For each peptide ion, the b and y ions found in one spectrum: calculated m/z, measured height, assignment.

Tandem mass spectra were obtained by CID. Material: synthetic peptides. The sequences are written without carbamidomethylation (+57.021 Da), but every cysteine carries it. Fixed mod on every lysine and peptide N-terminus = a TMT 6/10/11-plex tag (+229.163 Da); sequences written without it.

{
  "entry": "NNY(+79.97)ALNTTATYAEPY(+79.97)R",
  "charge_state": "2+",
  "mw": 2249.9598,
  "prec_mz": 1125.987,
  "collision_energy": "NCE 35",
  "mz_values": [1907.761, 1833.826, 1793.718, 1736.773, 1607.730, 1550.689, 1536.693, 1479.652, 1373.630, 1366.568, 1272.582, 1252.525, 1201.545, 1151.477, 1100.498, 1050.429, 999.450, 979.392, 954.384, 897.363, 885.407, 878.344, 775.848, 772.323, 715.281, 701.286, 644.244, 626.766, 515.201, 458.256, 418.149, 344.213],
  "intensity_values": [20, 20, 50, 649, 270, 170, 120, 160, 80, 250, 140, 230, 40, 210, 190, 729, 350, 529, 30, 40, 350, 519, 20, 240, 330, 160, 120, 500, 999, 120, 20, 50],
  "ion": ["y(15)", "b(14)", "y(14)", "b(13)", "b(12)", "y(13)", "b(11)", "y(12)", "b(10)", "y(11)", "b(9)", "y(10)", "b(8)", "y(9)", "b(7)", "y(8)", "b(6)", "y(7)", "y(15)²⁺", "y(14)²⁺", "b(5)", "y(6)", "y(13)²⁺", "b(4)", "y(5)", "b(3)", "y(4)", "y(10)²⁺", "y(3)", "b(2)", "y(2)", "b(1)"]
}

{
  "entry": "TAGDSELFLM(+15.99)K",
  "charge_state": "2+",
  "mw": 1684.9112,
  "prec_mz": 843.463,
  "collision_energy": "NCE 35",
  "mz_values": [1163.615, 1112.622, 1050.531, 903.462, 790.378, 574.303, 459.276, 376.276],
  "intensity_values": [250, 500, 125, 125, 250, 999, 250, 125],
  "ion": ["b(9)", "y(7)", "b(8)", "b(7)", "b(6)", "b(4)", "b(3)", "y(1)"]
}

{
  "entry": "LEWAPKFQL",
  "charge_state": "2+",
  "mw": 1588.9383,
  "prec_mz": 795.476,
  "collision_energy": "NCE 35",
  "mz_values": [1247.699, 1183.724, 1118.656, 932.577, 861.540, 764.487, 729.413, 665.900, 658.376, 624.353, 592.366, 559.832, 472.297, 343.254],
  "intensity_values": [240, 10, 330, 280, 699, 380, 999, 559, 310, 30, 150, 10, 420, 210],
  "ion": ["y(8)", "b(6)", "y(7)", "y(6)", "y(5)", "y(4)", "b(4)", "b(7)²⁺", "b(3)", "y(8)²⁺", "b(6)²⁺", "y(7)²⁺", "b(2)", "b(1)"]
}